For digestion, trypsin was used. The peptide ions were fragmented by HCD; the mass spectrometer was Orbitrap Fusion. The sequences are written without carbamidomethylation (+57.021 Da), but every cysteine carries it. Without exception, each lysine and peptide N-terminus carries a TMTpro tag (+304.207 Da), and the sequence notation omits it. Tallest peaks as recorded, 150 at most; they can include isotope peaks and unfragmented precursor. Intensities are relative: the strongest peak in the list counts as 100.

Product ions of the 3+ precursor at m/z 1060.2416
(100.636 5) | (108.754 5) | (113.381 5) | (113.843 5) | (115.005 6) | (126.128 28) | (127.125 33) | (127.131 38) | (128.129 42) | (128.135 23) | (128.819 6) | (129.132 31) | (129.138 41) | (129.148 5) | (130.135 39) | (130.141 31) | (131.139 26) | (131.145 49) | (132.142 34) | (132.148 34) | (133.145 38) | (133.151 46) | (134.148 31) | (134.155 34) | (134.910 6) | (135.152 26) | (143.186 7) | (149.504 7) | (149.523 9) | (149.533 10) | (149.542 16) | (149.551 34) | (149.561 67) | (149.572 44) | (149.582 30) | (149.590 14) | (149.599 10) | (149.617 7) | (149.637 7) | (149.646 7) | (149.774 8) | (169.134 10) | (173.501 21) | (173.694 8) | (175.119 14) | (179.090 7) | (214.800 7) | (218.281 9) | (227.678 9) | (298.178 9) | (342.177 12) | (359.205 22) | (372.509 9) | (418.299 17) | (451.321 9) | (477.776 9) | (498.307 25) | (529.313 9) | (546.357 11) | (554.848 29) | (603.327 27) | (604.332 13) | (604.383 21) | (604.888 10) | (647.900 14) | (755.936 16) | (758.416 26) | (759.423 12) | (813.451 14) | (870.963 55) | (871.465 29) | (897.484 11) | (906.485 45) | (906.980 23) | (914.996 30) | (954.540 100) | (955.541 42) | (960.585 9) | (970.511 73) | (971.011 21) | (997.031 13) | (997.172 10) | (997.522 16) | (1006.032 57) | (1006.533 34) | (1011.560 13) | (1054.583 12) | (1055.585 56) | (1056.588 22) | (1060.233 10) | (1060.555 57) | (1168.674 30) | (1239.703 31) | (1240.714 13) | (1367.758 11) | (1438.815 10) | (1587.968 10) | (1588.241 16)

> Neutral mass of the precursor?
3177.703 Da, obtained as 3 × (m/z − 1.00728).

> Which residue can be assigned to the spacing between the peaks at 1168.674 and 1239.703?
The gap amounts to 71.029; the matching residue is alanine (A) at residue mass 71.037.

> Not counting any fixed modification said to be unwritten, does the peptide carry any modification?
No, none to report.

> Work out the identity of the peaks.
y1 175.119, y3 359.205, y5 529.313, y7 758.416, y9 954.540, y9++ 477.776, y10 1055.585, y11 1168.674, y12 1239.703, y13 1367.758, y14 1438.815, b3++ 498.307, b4++ 554.848, b5++ 604.383, b6++ 647.900, b8++ 755.936, b9++ 813.451, b10++ 870.963, b11++ 906.485, b12++ 970.511, b13++ 1006.032, y3-NH3 342.177, b11-H2O++ 897.484, b13-H2O++ 997.031, int. TPV 298.178, reporter ion 126.128, reporter ion 127.125, reporter ion 127.131, reporter ion 128.129, reporter ion 128.135, reporter ion 129.132, reporter ion 129.138, reporter ion 130.135, reporter ion 130.141, reporter ion 131.139, reporter ion 131.145, reporter ion 132.142, reporter ion 132.148, reporter ion 133.145, reporter ion 133.151, reporter ion 134.148, reporter ion 134.155, reporter ion 135.152, b5++ isotope 604.888, y7 isotope 759.423, b10++ isotope 871.465, b11++ isotope 906.980, y9 isotope 955.541, b12++ isotope 971.011, b13++ isotope 1006.533, y10 isotope 1056.588, y12 isotope 1240.714

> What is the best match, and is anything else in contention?
KEELVSSEDDAQALTPVTQGLPSR
Est. probability: 99%

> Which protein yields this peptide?
E3 ubiquitin-protein ligase BRE1B (Rnf40, Q3U319), residues 579 to 602.

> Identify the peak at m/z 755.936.
m/z 755.936 is due to b8++, that is, the first 8 residues (KEELVSSE), charge 2+.

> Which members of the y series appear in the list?
y1, y3, y5, y7, y9, y10, y11, y12, y13 and y14.